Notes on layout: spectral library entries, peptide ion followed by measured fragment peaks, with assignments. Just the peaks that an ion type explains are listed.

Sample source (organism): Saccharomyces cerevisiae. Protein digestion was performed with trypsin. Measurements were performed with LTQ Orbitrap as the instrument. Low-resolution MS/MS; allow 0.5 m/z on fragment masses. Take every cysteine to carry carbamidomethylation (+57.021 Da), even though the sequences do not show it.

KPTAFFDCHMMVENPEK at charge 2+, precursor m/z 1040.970
373.29	200	y(3)
487.27	305	y(4)
616.41	174	y(5)
692.46	121	b(6)
715.58	129	y(6)
789.50	196	b(7)-H2O
807.51	597	b(7)
846.61	232	y(7)
855.20	223	b(14)++
877.88	201	y(14)++
919.43	485	y(15)-H2O++
928.66	999	y(15)++
968.24	813	b(16)++ or y(16)-H2O++
976.96	552	y(16)++
977.57	458	y(8)
1032.23	239	parent-H2O++
1114.57	162	y(9)
1235.65	157	b(10)
1274.58	842	y(10)
1275.72	291	y(10) 13C
1366.65	141	b(11)
1389.59	264	y(11)
1465.64	336	b(12)
1466.66	198	b(12) 13C
1536.49	272	y(12)
1537.54	154	y(12) 13C
1594.69	472	b(13)
1595.81	234	b(13) 13C
1683.66	150	y(13)
1691.80	166	b(14)-NH3
1708.62	433	b(14)
1709.78	236	b(14) 13C
1754.74	154	y(14)
Probability correct: 99%

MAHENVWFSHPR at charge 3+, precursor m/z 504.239
272.14	122	y(2)
409.30	123	y(3)
415.38	134	y(6)++
434.76	138	b(7)++
437.05	999	y(10)+++
496.25	451	y(4)
497.38	111	y(4) 13C
586.42	165	y(9)++
643.37	475	y(5)
644.46	133	y(5) 13C
655.10	272	y(10)++
682.36	247	b(6)
690.32	131	y(11)++
868.36	109	b(7)
Probability correct: 99%